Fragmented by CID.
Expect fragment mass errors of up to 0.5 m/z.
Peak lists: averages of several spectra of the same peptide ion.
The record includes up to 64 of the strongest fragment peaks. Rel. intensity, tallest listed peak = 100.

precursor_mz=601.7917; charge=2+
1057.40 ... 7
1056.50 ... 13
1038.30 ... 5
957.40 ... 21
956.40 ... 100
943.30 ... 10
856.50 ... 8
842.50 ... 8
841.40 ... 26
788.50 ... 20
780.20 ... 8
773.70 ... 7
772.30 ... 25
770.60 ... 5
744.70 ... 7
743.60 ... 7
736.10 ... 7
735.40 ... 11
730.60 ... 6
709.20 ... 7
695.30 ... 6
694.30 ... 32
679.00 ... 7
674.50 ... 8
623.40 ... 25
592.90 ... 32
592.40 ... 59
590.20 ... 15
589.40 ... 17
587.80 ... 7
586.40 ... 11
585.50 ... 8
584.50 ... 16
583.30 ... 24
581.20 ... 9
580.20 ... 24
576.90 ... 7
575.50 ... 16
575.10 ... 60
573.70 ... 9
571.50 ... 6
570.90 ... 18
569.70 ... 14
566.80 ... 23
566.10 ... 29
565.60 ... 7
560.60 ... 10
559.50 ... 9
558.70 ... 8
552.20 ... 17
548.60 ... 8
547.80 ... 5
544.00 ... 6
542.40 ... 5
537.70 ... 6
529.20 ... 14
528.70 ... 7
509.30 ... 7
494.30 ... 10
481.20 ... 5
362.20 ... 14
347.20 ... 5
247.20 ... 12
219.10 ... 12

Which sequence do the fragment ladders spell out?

The precursor ion (m/z 601.7917, charge 2+) has a neutral mass of 1201.569 Da.

Beginning at water plus a proton (19.018), read the y ions from the C-terminus:
y ion 347.20: +328.18 = an unread stretch
y ion 494.30: +147.10 = a gap consistent with F, or M(+15.99)
y ion 623.40: +129.10 = E
y ion 694.30: +70.90 = A
y ion 841.40: +147.10 = F
y ion 956.40: +115.00 = D
From the end of the y ladder to the whole peptide (MH+): 246.18 = maybe D + M, or F + V, or M(+15.99) + V; order not shown

b series from the N-terminal end, starting value H+ (1.007):
b2 247.20: +246.19 = maybe D + M, or F + V, or M(+15.99) + V; order not shown
b3 362.20: +115.00 = D
b4 509.30: +147.10 = F
b5 580.20: +70.90 = A
b6 709.20: +129.00 = E
b7 856.50: +147.30 = a gap consistent with F, or M(+15.99)
b8 943.30: +86.80 = S
b9 1056.50: +113.20 = L/I
Remainder from the last b ion to MH+ minus water: 128.07 = K/Q

Reading, N- to C-terminus: [246.19 Da]DFAE[147.30 Da]SL(K/Q) (unresolved stretches are given as masses). Any L could be I.

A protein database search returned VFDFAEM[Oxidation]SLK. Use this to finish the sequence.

VF accounts for the 246.19 gap (calc. 246.137).
M[Oxidation] accounts for the 147.30 gap (calc. 147.035).
The peptide's calculated mass is 1201.569 Da.

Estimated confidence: very strong, 99%
Explained peaks:
347.20: y3
494.30: y4
623.40: y5
694.30: y6
841.40: y7
956.40: y8
247.20: b2
362.20: b3
509.30: b4
580.20: b5
709.20: b6
856.50: b7
943.30: b8
1056.50: b9
219.10: a2
481.20: a4
552.20: y9++ or a5
592.40: precursor-H2O++
581.20: b5 13C
695.30: y6 13C
842.50: y7 13C
957.40: y8 13C
1057.40: b9 13C